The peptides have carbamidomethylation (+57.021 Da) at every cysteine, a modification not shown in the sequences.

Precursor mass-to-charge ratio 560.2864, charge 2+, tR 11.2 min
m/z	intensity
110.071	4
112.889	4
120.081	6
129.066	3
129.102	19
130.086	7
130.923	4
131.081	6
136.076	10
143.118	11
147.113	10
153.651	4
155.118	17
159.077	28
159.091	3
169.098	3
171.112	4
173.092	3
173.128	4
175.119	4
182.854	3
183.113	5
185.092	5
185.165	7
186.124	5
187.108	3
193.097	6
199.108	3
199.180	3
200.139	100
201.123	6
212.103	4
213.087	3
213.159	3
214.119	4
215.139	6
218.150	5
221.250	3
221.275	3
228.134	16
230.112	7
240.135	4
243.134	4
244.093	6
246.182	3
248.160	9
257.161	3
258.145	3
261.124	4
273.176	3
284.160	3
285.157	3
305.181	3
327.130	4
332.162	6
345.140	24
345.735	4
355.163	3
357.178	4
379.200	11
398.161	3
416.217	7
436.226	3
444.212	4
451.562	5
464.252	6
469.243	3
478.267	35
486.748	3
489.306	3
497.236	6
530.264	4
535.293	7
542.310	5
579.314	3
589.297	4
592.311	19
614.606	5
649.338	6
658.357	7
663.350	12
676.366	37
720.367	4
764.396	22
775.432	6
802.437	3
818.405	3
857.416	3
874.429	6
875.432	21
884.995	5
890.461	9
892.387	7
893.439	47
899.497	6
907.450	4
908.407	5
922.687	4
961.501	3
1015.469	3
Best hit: TGADVPTPYAK (99%)
Formula: C50H78N12O17; Calculated monoisotopic mass: 1118.5608 Da; Precursor error: -2.3 ppm; Explained intensity: 44%; Bonds covered: 8 of 10; Peptide ends: one end was not made by the enzyme; Order taken from the database: T1-G2, P8-Y9
Explained peaks: 200.139: y2-H2O | 676.366: y6 | 478.267: y4 | 159.077: b2 | 345.140: b4 | 129.102: y1-H2O | 147.113: y1 | 136.076: immonium Y | 890.461: y8 | 130.086: y1-NH3 | 416.217: a5 | 230.112: b3 | 658.357: y6-H2O | 775.432: y7 | 201.123: y2-NH3 | 131.081: a2 | 332.162: internal PYA | 244.093: internal GAD | 218.150: y2 | 212.103: b3-H2O | 327.130: b4-H2O | 444.212: b5 | 530.264: internal PTPYA | 961.501: y9 | 579.314: y5

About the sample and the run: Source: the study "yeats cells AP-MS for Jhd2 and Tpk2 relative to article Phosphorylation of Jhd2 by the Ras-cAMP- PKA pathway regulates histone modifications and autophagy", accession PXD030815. The biological source of the sample is Saccharomyces cerevisiae. Sample details: material: affinity-purified protein complexes from cell lysate; medium: YPD rich medium; time: grown to OD600 1.0; extract: anti-FLAG or IgG bead affinity purification, on-bead trypsin digest. Enzyme: trypsin. The measurements used Q Exactive HF as the mass spectrometer and HCD for fragmentation.